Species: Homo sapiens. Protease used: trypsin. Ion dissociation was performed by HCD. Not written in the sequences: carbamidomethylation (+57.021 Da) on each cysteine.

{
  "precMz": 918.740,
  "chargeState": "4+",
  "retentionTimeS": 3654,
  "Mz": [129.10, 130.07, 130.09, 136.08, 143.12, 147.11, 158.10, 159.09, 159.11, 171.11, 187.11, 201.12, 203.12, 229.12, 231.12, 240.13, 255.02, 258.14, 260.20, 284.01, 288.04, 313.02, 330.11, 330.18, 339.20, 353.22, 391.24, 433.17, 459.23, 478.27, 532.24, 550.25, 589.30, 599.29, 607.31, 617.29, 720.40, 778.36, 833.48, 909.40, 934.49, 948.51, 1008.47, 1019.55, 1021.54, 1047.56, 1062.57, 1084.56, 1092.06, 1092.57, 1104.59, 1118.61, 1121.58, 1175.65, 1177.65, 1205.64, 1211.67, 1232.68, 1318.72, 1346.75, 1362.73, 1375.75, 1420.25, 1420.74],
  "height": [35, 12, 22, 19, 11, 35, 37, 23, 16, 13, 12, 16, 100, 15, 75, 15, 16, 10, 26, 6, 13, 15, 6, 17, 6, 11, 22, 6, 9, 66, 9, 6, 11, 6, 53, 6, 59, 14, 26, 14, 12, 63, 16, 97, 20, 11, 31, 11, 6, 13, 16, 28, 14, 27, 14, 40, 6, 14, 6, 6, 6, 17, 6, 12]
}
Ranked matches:
1. MVVESAYEVIKLKGYTNWAIGLSVADLIESMLK picked at isotope +1, low
2. MVVESAYEVIKLKGYTN[+0.9840]WAIGLSVADLIESMLK, very low
Protein: L-lactate dehydrogenase B chain (LDHB, P07195)
Organism: Homo sapiens
Precursor neutral mass: 3670.931 Da (M+1 peak)
Peak labels under the best match: 129.10 y1-H2O+ | 130.09 y1-NH3+ | 136.08 imm Y | 143.12 internal IG-CO | 147.11 y1+ | 159.09 imm W | 159.11 internal SV-CO | 171.11 internal IG | 187.11 internal SV | 201.12 internal LS | 203.12 a2+ | 229.12 internal VE | 231.12 b2+ | 240.13 internal GLS-H2O | 258.14 internal GLS | 260.20 y2+ | 330.18 b3+ | 391.24 y3+ | 459.23 b4+ | 478.27 y4+ | 589.30 y5-H2O+ | 599.29 b6-H2O+ | 607.31 y5+ | 617.29 b6+ | 720.40 y6+ | 833.48 y7+ | 909.40 b8+ | 948.51 y8+ | 1008.47 b9+ | 1019.55 y9+ | 1062.57 y19++ | 1092.06 b19++ | 1092.57 b19++ isotope | 1118.61 y10+ | 1205.64 y11+ | 1211.67 y22++ | 1318.72 y12+ | 1362.73 b12+ | 1375.75 y13+